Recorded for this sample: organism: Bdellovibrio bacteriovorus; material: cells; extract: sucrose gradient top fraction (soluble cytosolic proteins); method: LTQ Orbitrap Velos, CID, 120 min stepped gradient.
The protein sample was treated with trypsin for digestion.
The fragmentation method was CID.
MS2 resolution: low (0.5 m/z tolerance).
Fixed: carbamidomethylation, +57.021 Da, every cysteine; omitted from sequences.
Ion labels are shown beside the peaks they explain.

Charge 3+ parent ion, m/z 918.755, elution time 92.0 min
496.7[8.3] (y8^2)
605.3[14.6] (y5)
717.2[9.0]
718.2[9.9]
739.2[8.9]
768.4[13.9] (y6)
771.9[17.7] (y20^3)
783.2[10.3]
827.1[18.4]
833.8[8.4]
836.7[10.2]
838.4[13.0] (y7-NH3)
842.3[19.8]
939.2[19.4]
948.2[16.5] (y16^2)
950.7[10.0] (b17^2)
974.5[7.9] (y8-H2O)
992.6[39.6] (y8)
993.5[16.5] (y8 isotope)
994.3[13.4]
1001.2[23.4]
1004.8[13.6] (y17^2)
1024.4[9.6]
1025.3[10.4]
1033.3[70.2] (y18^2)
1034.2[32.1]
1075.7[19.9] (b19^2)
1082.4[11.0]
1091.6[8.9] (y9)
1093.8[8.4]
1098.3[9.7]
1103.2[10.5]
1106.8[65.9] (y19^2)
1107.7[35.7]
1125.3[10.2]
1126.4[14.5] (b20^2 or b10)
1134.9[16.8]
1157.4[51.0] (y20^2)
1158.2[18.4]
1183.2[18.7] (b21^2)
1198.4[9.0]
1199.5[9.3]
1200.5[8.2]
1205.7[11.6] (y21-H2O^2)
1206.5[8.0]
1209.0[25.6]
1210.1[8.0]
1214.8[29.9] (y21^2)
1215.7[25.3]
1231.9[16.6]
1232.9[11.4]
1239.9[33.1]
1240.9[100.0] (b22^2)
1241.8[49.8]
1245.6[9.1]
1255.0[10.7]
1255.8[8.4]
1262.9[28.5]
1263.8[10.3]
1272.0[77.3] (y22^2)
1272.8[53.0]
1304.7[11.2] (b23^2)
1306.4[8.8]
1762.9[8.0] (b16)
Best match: VLNDTFGIEHGTM[+15.9949]MTVHSYTNDQK (weak); VLNDTFGIEHGTMM[+15.9949]TVHSYTNDQK (weak); VLNESFGIEHGTM[+15.9949]MTVHSYTNDQK (very weak)
Source protein: Glyceraldehyde-3-phosphate dehydrogenase (B9G79_13380, A0A1Z3NAJ6)
Organism: Bdellovibrio bacteriovorus
Neutral mass: 2753.243 Da